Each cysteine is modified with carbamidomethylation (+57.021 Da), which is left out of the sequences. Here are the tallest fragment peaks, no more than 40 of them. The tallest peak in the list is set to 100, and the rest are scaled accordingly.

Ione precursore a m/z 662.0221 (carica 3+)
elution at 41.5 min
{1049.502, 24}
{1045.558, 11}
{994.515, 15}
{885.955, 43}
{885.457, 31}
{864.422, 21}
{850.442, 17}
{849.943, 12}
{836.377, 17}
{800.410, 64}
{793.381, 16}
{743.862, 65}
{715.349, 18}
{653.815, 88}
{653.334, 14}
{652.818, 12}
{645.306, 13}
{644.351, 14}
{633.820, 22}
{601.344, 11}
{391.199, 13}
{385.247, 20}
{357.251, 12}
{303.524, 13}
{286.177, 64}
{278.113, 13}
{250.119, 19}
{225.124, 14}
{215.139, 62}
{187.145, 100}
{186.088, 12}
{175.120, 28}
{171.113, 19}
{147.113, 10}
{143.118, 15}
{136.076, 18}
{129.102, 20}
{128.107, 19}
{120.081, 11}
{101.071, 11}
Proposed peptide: TIAVIGYGSQGHAQAQNLR
Probability correct: 99%
Modified residues: none; Formula: C85H138N28O27; Calculated mass: 1983.0286 Da; Explained intensity: 67%; Backbone bonds with an ion: 9 of 18; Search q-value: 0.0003
Interpreted peaks: 101.071 Imm-Q | 136.076 Imm-Y | 143.118 internal AV-CO | 171.113 internal AV | 175.120 y1 | 186.088 internal QG | 187.145 a2 | 215.139 b2 | 278.113 internal GYG | 286.177 b3 | 357.251 a4 | 385.247 b4 | 391.199 internal IGYG | 601.344 y5 | 633.820 y12++ | 715.349 y13++ | 743.862 y14++ | 800.410 y15++ | 849.943 y16++ | 850.442 y16++ iso1 | 885.457 y17++ | 885.955 y17++ iso1 | 994.515 y9

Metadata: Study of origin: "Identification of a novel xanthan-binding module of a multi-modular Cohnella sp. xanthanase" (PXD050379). The biological source of the sample is Cohnella sp. Conditions of this sample: strain: 56 VKM B-36720; genome: JAZDQE000000000; material: culture supernatant (secretome); extract: in-gel tryptic digest. The sample was digested using trypsin. Fragmentation by HCD; spectra measured on Q Exactive HF.